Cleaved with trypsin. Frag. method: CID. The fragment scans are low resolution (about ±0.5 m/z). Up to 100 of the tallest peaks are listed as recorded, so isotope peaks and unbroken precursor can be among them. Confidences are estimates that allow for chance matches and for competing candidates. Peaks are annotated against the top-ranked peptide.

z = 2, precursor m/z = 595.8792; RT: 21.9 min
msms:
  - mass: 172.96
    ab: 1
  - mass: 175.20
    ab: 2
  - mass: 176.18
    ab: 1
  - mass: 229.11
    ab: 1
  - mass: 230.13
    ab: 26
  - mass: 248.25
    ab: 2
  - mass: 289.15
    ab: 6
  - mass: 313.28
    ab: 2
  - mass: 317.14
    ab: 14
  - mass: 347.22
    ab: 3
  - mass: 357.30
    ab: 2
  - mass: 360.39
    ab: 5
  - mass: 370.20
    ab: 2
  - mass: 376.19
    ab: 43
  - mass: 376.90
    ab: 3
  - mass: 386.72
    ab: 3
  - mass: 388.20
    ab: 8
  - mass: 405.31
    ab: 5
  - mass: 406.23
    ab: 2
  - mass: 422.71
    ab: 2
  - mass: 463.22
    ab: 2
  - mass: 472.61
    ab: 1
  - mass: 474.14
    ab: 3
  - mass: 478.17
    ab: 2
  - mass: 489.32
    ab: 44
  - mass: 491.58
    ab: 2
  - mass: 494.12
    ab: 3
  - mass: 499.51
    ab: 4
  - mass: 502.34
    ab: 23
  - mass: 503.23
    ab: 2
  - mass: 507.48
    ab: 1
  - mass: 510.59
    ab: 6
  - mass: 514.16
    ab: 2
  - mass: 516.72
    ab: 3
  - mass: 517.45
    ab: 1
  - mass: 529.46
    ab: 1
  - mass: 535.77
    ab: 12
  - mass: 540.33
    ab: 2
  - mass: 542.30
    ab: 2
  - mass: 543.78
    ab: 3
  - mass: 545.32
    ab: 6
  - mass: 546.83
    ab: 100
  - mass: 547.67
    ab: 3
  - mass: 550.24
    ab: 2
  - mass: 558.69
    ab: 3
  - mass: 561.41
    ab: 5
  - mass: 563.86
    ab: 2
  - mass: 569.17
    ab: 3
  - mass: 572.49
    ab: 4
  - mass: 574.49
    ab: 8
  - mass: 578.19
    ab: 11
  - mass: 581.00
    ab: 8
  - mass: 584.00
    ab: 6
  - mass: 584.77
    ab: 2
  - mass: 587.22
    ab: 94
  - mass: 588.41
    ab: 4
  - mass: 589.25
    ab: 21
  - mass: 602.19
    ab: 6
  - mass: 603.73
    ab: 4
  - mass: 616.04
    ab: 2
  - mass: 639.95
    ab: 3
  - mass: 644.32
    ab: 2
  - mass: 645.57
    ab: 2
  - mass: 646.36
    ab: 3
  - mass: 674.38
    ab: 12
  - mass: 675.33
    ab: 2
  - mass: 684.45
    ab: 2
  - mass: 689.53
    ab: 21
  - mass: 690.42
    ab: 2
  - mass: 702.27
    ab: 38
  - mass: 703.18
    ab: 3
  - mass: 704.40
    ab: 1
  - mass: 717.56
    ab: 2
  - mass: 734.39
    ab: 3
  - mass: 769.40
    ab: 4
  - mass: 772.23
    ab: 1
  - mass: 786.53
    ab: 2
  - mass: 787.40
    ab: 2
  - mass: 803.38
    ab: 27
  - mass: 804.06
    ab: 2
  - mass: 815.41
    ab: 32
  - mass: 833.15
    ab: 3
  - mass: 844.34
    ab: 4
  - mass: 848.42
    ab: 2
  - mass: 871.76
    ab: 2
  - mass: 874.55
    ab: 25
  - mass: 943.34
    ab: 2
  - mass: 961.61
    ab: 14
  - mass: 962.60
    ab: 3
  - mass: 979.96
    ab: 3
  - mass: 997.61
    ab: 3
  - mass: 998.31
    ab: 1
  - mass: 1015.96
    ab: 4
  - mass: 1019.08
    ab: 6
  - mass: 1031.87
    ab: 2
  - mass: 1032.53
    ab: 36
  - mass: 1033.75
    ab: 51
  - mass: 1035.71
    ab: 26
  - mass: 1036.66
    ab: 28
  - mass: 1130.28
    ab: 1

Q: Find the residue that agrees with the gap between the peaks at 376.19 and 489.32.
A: Subtraction gives 113.13, which matches the residue mass of leucine or isoleucine (L/I) (113.08).

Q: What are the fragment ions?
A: 376.19 y1 +K[TMT6plex], 489.32 y2 +L, 689.53 y4 +SI, 803.38 y5 +N, 874.55 y6 +A, 317.14 b1 +[TMT6plex]-S, 388.20 b2 +A, 502.34 b3 +N, 589.25 b4 +S, 702.27 b5 +I, 815.41 b6 +L, 370.20 b2-18, 289.15 a1, 474.14 a3, 674.38 a5, 787.40 a6, 587.22 prec-18^2+, 503.23 b3 isotope, 690.42 y4 isotope, 703.18 b5 isotope

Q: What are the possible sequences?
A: [TMT6plex]-SANSILK[TMT6plex], high

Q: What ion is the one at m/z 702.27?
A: What appears at m/z 702.27 is b5, namely the first 5 residues (SANSI), charge 1+.